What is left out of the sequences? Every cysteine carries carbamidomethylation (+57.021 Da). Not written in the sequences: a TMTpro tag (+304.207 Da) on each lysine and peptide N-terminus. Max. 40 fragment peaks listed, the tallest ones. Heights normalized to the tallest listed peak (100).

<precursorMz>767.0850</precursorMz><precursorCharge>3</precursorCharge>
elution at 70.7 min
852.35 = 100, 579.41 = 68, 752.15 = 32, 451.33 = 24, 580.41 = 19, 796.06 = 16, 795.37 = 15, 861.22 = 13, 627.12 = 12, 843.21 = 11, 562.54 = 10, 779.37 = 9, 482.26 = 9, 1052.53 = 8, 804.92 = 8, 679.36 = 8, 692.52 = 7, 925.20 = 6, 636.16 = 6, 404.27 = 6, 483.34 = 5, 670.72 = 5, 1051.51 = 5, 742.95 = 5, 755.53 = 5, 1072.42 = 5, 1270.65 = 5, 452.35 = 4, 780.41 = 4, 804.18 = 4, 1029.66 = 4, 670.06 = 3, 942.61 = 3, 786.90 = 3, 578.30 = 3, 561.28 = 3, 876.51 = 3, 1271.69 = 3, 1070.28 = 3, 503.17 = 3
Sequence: VVGNTTSGSYSYSIQK
Posterior probability: 0.99
Could also be: none
PTMs: only the fixed ones
Chemical formula: C89[13C]14H165N21[15N]4O33
Share of listed intensity explained: 77%
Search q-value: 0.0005
Protein match: Dimethylglycine dehydrogenase, mitochondrial (Dmgdh, Q9DBT9)
Residues: 789-804
Precursor neutral mass: 2298.233 Da
Stretches of unproven order: V2-T6, G8-Y10
Identified fragments:
- b1, 404.27
- y1, 451.33
- y1 M+1, 452.35
- b7^2, 482.26
- y2-H2O, 561.28
- y2, 579.41
- y2 M+1, 580.41
- b10-H2O^2, 627.12
- b11^2, 679.36
- y3, 692.52
- b12-H2O^2, 752.15
- y4, 779.37
- y4 M+1, 780.41
- b13-H2O^2, 795.37
- b14-H2O^2, 852.35
- b14^2, 861.22
- b6, 876.51
- b15^2, 925.20
- y5, 942.61
- y6, 1029.66
- b10, 1270.65
- b10 M+1, 1271.69

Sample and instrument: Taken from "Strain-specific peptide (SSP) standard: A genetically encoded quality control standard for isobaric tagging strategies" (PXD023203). The sample originates from Mus musculus. Sample details: material: liver; mixed channels: liver from 8 mouse strains (129S1/SvImJ, A/J, C57BL/6J, CAST/EiJ, NOD/ShiLtJ, NZO/HlLtJ, PWK/PhJ, WSB/EiJ). Digest: trypsin. How were the spectra acquired? On Orbitrap Eclipse, using CID. Fragment masses are of low resolution, good to about 0.5 m/z.